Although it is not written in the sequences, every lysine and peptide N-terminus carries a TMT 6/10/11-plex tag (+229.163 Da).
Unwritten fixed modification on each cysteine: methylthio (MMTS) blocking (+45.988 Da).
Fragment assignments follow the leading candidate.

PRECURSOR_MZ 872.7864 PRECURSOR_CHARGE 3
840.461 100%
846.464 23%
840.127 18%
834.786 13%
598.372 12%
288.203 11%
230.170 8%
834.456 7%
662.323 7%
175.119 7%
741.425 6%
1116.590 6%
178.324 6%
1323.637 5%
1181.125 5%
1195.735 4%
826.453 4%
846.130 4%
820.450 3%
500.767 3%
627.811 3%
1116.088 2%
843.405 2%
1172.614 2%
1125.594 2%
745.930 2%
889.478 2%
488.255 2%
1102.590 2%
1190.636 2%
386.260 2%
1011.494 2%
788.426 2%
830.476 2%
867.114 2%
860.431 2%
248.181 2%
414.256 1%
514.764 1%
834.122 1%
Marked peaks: 175.119 y1 +R | 288.203 y2 +I | 741.425 y7 | 1195.735 y9 +PK | 598.372 y9²⁺ | 488.255 b2 +EE | 860.431 b5 +SRE | 514.764 b7²⁺ +PA | 627.811 b9²⁺ +PE | 745.930 y12-H3PO4²⁺ | 843.405 b5-NH3 | 1011.494 b7-NH3 | 1323.637 b10-H3PO4 | 662.323 b10-H3PO4²⁺ | 889.478 b12-H3PO4²⁺ | 1116.088 b17-H3PO4²⁺ | 840.127 precursor-H3PO4³⁺ | 867.114 precursor-NH3³⁺ | 230.170 intact tag | 1116.590 b17-H3PO4²⁺ isotope
Ranked matches:
  EESREPAPES(ph)PKPAGVEIR [0.99]
Modifications: phosphorylation on S10 | Formula: C104[13C]8H185N28[15N]2O39P | Calculated mass: 2615.3362 Da | Error: +0.5 ppm | Intensity explained: 36% | Backbone bonds with an ion: 8 of 18 | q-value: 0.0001 | Protein's organism: Mus musculus | Precursor neutral mass: 2615.337 Da

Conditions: The sample was sourced from Mus musculus. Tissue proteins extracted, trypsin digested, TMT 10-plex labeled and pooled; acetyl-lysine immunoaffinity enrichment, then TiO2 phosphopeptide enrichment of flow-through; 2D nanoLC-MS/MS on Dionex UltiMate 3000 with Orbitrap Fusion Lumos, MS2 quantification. Sample conditions: strain: C57BL/6J; material: quadriceps muscle; extract: TiO2 phosphopeptide enrichment (acetyl-lysine flow-through); sex: male; mixed groups: young, aged, aged + Corylin, pooled reference. Proteins were cut into peptides with trypsin. MS/MS acquired on Orbitrap Fusion Lumos.